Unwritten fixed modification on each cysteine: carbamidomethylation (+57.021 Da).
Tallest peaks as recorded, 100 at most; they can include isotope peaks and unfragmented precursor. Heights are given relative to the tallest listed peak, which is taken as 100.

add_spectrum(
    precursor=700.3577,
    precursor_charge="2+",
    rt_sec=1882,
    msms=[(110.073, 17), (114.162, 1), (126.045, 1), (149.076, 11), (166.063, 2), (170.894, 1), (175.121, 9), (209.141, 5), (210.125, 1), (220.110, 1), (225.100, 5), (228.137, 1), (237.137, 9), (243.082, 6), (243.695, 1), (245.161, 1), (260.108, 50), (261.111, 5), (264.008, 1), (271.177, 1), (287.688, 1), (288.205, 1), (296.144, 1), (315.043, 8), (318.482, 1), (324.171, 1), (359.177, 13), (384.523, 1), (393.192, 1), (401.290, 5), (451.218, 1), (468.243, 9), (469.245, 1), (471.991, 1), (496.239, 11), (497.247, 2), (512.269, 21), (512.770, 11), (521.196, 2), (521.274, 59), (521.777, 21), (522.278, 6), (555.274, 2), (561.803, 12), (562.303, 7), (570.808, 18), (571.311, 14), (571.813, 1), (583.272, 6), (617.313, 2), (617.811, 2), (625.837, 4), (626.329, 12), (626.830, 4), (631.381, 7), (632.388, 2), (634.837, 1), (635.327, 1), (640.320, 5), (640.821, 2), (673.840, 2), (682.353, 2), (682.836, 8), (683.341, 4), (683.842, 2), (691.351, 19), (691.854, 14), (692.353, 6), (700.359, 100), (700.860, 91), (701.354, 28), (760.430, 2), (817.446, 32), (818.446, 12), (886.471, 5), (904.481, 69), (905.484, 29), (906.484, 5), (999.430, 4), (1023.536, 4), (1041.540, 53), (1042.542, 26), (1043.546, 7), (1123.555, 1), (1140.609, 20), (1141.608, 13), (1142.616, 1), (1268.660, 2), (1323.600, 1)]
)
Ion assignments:
175.121 → y1
288.205 → y2
401.290 → y3
631.381 → y5
760.430 → y6
817.446 → y7
904.481 → y8
1041.540 → y9
521.274 → y9++
1140.609 → y10
570.808 → y10++
1268.660 → y11
634.837 → y11++
260.108 → b2
359.177 → b3
496.239 → b4
583.272 → b5
999.430 → b9
271.177 → y2-NH3
886.471 → y8-H2O
1023.536 → y9-H2O
512.269 → y9-H2O++
561.803 → y10-H2O++
625.837 → y11-H2O++
626.329 → y11-NH3++
243.082 → b2-NH3
468.243 → a4
555.274 → a5
691.351 → precursor-H2O++
700.359 → precursor++
209.141 → internal VH-CO
225.100 → internal HS
228.137 → internal QV
237.137 → internal VH
324.171 → internal VHS
110.073 → imm(H)
261.111 → b2 13C
469.245 → a4 13C
512.770 → y9-H2O++ 13C
521.777 → y9++ 13C
522.278 → y9++ 13C2
562.303 → y10-H2O++ 13C
571.311 → y10++ 13C
571.813 → y10++ 13C2
626.830 → y11-NH3++ 13C
632.388 → y5 13C
691.854 → precursor-H2O++ 13C
692.353 → precursor-H2O++ 13C2
700.860 → precursor++ 13C
818.446 → y7 13C
905.484 → y8 13C
906.484 → y8 13C2
1042.542 → y9 13C
1043.546 → y9 13C2
1141.608 → y10 13C
1142.616 → y10 13C2
Likeliest peptide: MQVHSGETEILR (confident)
Modifications: none
Molecular formula: C58H98N18O20S
Calculated monoisotopic mass: 1398.6925 Da
Precursor error: +5.9 ppm
Share of listed intensity explained: 90%

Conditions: This one is from Homo sapiens. Fragmentation was done with HCD.